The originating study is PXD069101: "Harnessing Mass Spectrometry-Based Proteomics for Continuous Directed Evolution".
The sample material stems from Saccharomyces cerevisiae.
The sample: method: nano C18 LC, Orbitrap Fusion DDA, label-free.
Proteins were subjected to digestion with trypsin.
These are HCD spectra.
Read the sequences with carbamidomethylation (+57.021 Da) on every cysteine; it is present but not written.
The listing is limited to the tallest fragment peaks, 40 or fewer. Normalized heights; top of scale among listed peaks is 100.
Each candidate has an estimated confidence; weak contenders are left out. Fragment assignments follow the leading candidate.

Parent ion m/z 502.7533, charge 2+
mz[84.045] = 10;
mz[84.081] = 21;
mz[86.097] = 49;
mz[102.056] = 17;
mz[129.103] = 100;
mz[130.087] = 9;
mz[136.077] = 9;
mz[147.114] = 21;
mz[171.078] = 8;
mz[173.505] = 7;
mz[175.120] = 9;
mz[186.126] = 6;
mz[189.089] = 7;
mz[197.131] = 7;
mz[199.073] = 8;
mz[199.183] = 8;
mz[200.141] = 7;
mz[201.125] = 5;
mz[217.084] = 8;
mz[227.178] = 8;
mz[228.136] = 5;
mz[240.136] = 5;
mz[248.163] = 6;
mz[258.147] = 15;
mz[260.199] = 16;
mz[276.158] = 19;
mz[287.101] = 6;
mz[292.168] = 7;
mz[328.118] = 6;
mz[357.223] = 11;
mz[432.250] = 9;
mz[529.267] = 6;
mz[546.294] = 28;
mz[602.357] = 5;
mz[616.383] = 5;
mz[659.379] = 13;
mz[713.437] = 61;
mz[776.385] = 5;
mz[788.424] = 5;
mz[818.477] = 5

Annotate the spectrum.
y1+: 147.11
y2+: 260.20
y4+: 432.25
y5+: 546.29
y6+: 659.38
y7+: 788.42
b2+: 217.08
y1-H2O+: 129.10
y1-NH3+: 130.09
y5-NH3+: 529.27
b2-H2O+: 199.07
b3-H2O+: 328.12
a1+: 102.06
a2+: 189.09
int NGD: 287.10
imm(E-H2O): 84.05
imm(K-NH3): 84.08
imm(L/I): 86.10

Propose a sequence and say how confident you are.
ESEINGDLK (99%)

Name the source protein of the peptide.
rRNA biogenesis protein RRP5 (RRP5, Q05022), residues 1246 to 1254.

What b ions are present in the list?
b2.